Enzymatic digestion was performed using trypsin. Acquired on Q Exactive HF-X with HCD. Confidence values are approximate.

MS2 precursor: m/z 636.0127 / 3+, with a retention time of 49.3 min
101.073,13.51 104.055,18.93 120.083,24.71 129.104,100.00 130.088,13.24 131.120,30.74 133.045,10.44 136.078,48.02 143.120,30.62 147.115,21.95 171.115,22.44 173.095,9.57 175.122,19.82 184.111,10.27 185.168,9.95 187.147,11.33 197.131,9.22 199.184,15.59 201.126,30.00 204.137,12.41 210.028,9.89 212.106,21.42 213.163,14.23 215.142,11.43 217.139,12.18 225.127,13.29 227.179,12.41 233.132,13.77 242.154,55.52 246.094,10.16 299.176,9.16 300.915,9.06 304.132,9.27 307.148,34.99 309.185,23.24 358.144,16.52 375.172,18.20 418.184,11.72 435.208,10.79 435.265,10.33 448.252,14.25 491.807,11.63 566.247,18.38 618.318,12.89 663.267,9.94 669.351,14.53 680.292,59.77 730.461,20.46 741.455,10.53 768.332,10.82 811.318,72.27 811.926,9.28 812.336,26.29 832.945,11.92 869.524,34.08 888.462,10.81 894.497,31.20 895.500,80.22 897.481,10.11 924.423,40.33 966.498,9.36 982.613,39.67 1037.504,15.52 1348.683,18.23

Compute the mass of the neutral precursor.
1905.016 Da, calculated as (m/z − 1.00728) × 3.

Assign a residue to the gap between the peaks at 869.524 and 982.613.
Subtraction gives 113.089, which matches the residue mass of leucine or isoleucine (L/I) (113.084).

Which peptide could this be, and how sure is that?
LQSTKPTLLIMNMQC[Carbamidomethyl]K
Confidence: high
Also possible: none in contention

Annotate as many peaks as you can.
Q immonium at 101.073; M immonium at 104.055; y1-H2O at 129.104; y1-NH3 at 130.088; C(cam) immonium at 133.045; y1 at 147.115; b2-NH3 at 225.127; b2 at 242.154; y2 at 307.148; y3-NH3 at 418.184; y3 at 435.208; b8^2 at 435.265; b9^2 at 491.807; y4 at 566.247; y5-NH3 at 663.267; y5 at 680.292; y14^2 at 832.945; b8 at 869.524; y15-NH3^2 at 888.462; y7 at 924.423; b9 at 982.613; y8 at 1037.504; y11 at 1348.683

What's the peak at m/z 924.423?
m/z 924.423 is y7: the last 7 residues (IMNMQCK), charge 1+.

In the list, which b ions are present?
b2, b8 and b9.

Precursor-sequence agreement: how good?
With a calculated m/z of 636.0035, the error comes to +14.5 ppm.

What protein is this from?
Ethanolamine utilization protein (BTBSAS_20036, A0A2X0QHU8, Brochothrix thermosphacta), residues 21 to 36; it is shared, with other genes numbering 1.